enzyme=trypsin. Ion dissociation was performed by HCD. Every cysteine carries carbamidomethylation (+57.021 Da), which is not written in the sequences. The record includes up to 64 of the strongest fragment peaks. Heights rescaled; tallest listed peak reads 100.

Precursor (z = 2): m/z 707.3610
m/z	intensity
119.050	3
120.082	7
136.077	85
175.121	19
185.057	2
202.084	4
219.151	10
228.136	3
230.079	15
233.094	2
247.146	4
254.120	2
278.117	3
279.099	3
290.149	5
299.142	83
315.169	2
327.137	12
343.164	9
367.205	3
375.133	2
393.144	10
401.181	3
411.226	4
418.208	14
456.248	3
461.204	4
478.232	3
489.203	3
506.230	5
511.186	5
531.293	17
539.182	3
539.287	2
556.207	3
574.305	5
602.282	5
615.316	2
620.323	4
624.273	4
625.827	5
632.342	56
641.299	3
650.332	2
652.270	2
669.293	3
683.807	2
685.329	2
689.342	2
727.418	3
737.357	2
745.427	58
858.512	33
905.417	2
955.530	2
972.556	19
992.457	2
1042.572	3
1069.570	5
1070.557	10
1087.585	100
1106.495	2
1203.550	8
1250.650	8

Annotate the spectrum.
y1 at 175.121 | y2 at 290.149 | y3 at 418.208 | y4 at 531.293 | y5 at 632.342 | y6 at 745.427 | y7 at 858.512 | y8 at 972.556 | y9 at 1087.585 | y10 at 1250.650 | y10(2+) at 625.827 | b2 at 327.137 | b4 at 556.207 | b5 at 669.293 | y3-NH3 at 401.181 | y5-NH3 at 615.316 | y6-H2O at 727.418 | y8-NH3 at 955.530 | y9-H2O at 1069.570 | y9-NH3 at 1070.557 | b4-NH3 at 539.182 | b5-NH3 at 652.270 | a2 at 299.142 | a5 at 641.299 | int(N[+0.9840]N-CO) at 202.084 | int(NL) at 228.136 | int(N[+0.9840]N) at 230.079 | int(YN[+0.9840]) at 279.099 | int(N[+0.9840]NL) at 343.164 | int(YN[+0.9840]N) at 393.144 | int(N[+0.9840]NLL) at 456.248 | int(YN[+0.9840]NL) at 506.230 | immonium Y at 136.077

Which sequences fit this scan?
YYN[+0.9840]NLLTIQDR [99%]